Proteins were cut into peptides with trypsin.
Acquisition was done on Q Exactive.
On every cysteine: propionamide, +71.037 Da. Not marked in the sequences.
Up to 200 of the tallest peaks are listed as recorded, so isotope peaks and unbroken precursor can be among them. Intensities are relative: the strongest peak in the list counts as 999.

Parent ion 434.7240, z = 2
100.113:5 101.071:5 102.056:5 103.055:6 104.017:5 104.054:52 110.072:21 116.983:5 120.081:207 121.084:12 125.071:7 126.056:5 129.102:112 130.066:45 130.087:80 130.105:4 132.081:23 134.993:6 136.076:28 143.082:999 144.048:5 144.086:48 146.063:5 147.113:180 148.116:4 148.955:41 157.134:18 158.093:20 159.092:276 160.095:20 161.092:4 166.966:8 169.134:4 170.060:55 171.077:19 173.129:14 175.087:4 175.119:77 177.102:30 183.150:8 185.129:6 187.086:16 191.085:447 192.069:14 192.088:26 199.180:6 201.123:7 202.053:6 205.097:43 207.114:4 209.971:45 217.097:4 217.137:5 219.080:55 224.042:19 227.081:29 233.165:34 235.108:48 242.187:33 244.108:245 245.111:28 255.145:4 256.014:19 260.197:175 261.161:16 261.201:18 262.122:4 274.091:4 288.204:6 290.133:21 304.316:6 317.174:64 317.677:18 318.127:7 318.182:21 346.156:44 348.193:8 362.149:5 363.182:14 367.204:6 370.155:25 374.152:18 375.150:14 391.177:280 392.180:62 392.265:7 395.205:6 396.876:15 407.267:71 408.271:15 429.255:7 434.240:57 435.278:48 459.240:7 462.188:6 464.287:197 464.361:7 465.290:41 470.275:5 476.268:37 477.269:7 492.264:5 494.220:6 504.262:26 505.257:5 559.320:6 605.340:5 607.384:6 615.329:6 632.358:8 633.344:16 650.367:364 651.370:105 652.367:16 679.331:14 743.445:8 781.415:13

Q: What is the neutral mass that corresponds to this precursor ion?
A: 867.433 Da, obtained as 2 × (m/z − 1.00728).

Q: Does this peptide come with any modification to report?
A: No, nothing to report.

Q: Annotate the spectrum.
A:
191.085,a2
650.367,y5
391.177,int. WGF
159.092,W immonium
244.108,int. WG
120.081,F immonium
464.287,y4
147.113,y1
260.197,y2
129.102,y1-H2O
651.370,y5 isotope
130.087,y1-NH3
407.267,y3
317.174,y5-NH3++
392.180,int. WGF isotope
219.080,b2
104.054,M immonium
205.097,int. GF
465.290,y4 isotope
233.165,int. FL-CO
242.187,y2-H2O
177.102,int. GF-CO
245.111,int. WG isotope
192.088,a2 isotope
504.262,int. WGFL
318.182,int. GFL
290.133,int. MW-CO
160.095,W immonium isotope
261.201,y2 isotope
317.677,y5-NH3++ isotope
261.161,int. FL
652.367,y5 2nd isotope
633.344,y5-NH3
408.271,y3 isotope
375.150,int. MWG
781.415,y6
121.084,F immonium isotope
318.127,int. MW
130.105,y1-H2O isotope
148.116,y1 isotope

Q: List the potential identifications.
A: SMWGFLK
ID confidence: very strong, 99%

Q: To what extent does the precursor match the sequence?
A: The mass error is +2.5 ppm, as the calculated m/z is 434.7229.

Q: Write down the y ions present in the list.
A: y1, y2, y3, y4, y5 and y6.